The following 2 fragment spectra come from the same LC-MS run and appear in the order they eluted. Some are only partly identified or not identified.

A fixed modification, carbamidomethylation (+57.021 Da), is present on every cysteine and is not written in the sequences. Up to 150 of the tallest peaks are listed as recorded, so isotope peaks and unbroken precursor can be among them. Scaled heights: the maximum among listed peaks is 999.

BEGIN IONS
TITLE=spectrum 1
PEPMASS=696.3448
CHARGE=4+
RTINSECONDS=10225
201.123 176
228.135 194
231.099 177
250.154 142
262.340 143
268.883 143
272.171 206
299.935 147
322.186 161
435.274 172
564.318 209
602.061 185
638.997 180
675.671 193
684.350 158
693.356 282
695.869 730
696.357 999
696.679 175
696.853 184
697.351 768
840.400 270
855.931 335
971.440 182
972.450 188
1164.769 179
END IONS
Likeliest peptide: NLVHSGATKGEISATQDVMM[Oxidation]EEIFR as its M+3 isotope (confidence 75%); N[Deamidated]LVHSGATKGEISATQDVMM[Oxidation]EEIFR as its M+2 isotope (confidence 5%)
The extra dalton could be deamidation or an isotope peak.
Fragment assignments (top candidate):
228.135: b2
322.186: y2
435.274: y3
564.318: y4
693.356: y5
840.400: y6
971.440: y7
972.450: y7 M+1

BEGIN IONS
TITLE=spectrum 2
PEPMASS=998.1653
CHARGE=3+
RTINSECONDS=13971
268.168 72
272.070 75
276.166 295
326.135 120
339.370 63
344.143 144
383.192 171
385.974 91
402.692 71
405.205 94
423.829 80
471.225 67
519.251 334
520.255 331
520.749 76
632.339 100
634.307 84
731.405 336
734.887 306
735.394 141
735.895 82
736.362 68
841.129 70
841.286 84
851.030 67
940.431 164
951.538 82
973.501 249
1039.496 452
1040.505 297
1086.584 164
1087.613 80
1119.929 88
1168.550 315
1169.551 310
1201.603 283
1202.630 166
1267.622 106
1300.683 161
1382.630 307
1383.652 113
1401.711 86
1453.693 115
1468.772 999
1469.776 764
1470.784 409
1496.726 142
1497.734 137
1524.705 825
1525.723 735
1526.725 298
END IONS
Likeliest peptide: CQ[Ammonia-loss]LGDRLNVEVDAAPAVDLNQVLNETR (confidence 60%); CQLGDRLN[Ammonia-loss]VEVDAAPAVDLNQVLNETR (confidence 15%)
The fragments leave the site open.
Fragment assignments (top candidate):
272.070: b2
276.166: y2
326.135: internal-EVD-H2O
344.143: internal-EVD
383.192: internal-PAVD
405.205: y3
519.251: y4
632.339: y5
634.307: b11^2+
731.405: y6
734.887: y13^2+
735.394: y13^2+ M+1
735.895: y13^2+ M+2
940.431: b8
973.501: y8
1039.496: b9
1040.505: b9 M+1
1086.584: y9
1168.550: b10
1169.551: b10 M+1
1201.603: y10
1267.622: b11
1300.683: y11
1382.630: b12
1453.693: b13
1468.772: y13
1469.776: y13 M+1
1470.784: y13 M+2
1524.705: b14

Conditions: Cleavage enzyme: trypsin. Instrument used: Q Exactive.